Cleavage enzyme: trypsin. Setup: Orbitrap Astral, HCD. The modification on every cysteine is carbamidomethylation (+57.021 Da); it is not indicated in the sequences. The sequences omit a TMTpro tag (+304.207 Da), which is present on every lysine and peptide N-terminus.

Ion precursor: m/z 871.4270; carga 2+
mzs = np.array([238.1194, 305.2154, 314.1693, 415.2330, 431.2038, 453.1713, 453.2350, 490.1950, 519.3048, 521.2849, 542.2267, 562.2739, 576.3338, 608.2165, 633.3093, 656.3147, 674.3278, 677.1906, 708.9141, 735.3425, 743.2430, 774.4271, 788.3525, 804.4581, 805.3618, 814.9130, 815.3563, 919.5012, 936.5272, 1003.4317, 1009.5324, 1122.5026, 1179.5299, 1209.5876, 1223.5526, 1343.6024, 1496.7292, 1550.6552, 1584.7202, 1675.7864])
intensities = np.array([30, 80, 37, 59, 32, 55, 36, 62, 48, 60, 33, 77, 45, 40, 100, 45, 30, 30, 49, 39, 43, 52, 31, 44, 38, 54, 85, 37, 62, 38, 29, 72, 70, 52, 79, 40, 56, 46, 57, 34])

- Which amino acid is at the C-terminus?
  Arginine, R.

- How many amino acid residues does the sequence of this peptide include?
  Residues: 13.

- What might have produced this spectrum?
  VDTPGYGDAINCR
How sure: very strong
Alternatives: none close

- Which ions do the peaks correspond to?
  [(305.2154, "cleaved tag"), (519.3048, "b2+"), (562.2739, "y4+"), (633.3093, "y5+"), (774.4271, "b5+"), (805.3618, "y7+"), (919.5012, "b6-H2O+"), (1122.5026, "y10+"), (1223.5526, "y11+")]

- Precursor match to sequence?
  Theory gives m/z 871.4286; the error is then -1.8 ppm.

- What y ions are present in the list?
  y4, y5, y7, y10 and y11.

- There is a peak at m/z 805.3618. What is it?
  m/z: 805.3618 | Ion: y7+ | Description: the last 7 residues (GDAINCR), charge 1+